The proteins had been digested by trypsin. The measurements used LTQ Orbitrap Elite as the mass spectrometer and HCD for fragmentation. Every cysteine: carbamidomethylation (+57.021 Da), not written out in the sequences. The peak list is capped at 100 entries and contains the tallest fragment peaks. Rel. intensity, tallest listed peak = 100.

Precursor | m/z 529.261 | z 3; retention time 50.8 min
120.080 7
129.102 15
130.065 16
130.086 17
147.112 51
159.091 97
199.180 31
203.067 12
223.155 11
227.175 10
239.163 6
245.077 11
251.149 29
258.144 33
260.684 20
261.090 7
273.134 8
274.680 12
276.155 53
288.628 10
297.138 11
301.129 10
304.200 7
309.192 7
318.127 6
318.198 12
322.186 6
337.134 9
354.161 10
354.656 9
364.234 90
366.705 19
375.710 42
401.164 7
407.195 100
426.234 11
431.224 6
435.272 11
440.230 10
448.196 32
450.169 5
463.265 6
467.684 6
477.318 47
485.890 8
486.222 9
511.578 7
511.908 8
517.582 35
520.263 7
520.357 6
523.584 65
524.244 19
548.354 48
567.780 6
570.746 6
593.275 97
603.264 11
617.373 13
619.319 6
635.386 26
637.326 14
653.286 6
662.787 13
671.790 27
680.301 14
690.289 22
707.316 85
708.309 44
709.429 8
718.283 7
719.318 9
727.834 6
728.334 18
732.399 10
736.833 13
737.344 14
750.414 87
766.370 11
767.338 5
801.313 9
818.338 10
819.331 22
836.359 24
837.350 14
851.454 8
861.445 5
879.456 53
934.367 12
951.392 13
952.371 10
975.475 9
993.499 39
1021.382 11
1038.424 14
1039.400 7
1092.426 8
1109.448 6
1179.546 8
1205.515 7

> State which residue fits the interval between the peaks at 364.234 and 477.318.
The match is leucine or isoleucine (L/I): gap 113.084, residue mass 113.084.

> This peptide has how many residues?
A total of 13 residues.

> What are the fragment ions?
y1 +K = 147.11, y2 +E = 276.16, y3 +M = 407.20, y4 +W = 593.28, y4²⁺ = 297.14, y5 +N = 707.32, y5²⁺ = 354.16, y6 +E = 836.36, y7 +D = 951.39, y8 +S = 1038.42, y9 +A = 1109.45, y11²⁺ +HI = 680.30, b2 +II = 227.18, b3 +H = 364.23, b4 +I = 477.32, b4²⁺ = 239.16, b5 +A = 548.35, b5²⁺ = 274.68, b6 +S = 635.39, b6²⁺ = 318.20, b7 +D = 750.41, b7²⁺ = 375.71, b8 +E = 879.46, b8²⁺ = 440.23, b9 +N = 993.50, y1-H2O = 129.10, y1-NH3 = 130.09, y2-H2O = 258.14, y4-NH3²⁺ = 288.63, y5-NH3 = 690.29, y6-NH3 = 819.33, y7-NH3 = 934.37, y7-NH3²⁺ = 467.68, y8-NH3 = 1021.38, y9-NH3 = 1092.43, y10-NH3 = 1205.52, y10-NH3²⁺ = 603.26, y11-NH3²⁺ = 671.79, y12-H2O²⁺ = 727.83, y12-NH3²⁺ = 728.33, b6-H2O = 617.37, b6-H2O²⁺ = 309.19, b7-H2O = 732.40, b7-H2O²⁺ = 366.71, b8-H2O = 861.45, b8-H2O²⁺ = 431.22, a2 = 199.18, a5 = 520.36, a8 = 851.45, p-NH3³⁺ = 523.58, int SD = 203.07, int IH-CO = 223.16, int DE = 245.08, int IH = 251.15, int ME = 261.09, int NW-CO = 273.13, int NW = 301.13, int WM = 318.13, int HIA = 322.19, int IHIA = 435.27, immonium W = 159.09

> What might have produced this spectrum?
IIHIASDENWMEK (very strong, 99%)

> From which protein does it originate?
Pre-mRNA-splicing factor cwf28 (cwf28, O43031), residues 55 to 67.